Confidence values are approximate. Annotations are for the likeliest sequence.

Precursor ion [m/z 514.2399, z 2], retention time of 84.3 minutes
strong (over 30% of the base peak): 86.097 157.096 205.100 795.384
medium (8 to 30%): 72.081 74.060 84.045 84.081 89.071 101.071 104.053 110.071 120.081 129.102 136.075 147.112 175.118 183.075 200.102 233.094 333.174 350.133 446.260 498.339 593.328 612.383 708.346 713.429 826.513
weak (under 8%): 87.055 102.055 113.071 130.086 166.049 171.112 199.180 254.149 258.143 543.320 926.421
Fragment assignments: 147.112: y1 +K | 333.174: y3 +GE | 446.260: y4 +L | 593.328: y5 +F | 708.346: y6 +D | 795.384: y7 +S | 926.421: y8 +M | 233.094: b2 +TM | 129.102: y1-H2O | 130.086: y1-NH3 | 258.143: y2-H2O | 74.060: a1 | 205.100: a2 | 171.112: int LG | 350.133: int SDF | 84.045: Imm-E-H2O | 84.081: Imm-K-NH3 | 86.097: Imm-L/I | 102.055: Imm-E | 104.053: Imm-M | 120.081: Imm-F
Proposed peptide: TMSDFLGEK, probability 0.99
Modifications: none
Explained intensity: 56%
Bond coverage: 7 of 8
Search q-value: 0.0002
From protein: Rab proteins geranylgeranyltransferase component A (MRS6, P32864)
Organism: Saccharomyces cerevisiae
Observed mass: 1026.465 Da

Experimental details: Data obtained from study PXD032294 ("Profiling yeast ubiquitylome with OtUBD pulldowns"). The material is from Saccharomyces cerevisiae. Sample details: material: whole cell lysate, affinity pulldown eluate; medium: YPD; time: mid-exponential phase. Proteins were digested with trypsin. Spectra from Q Exactive.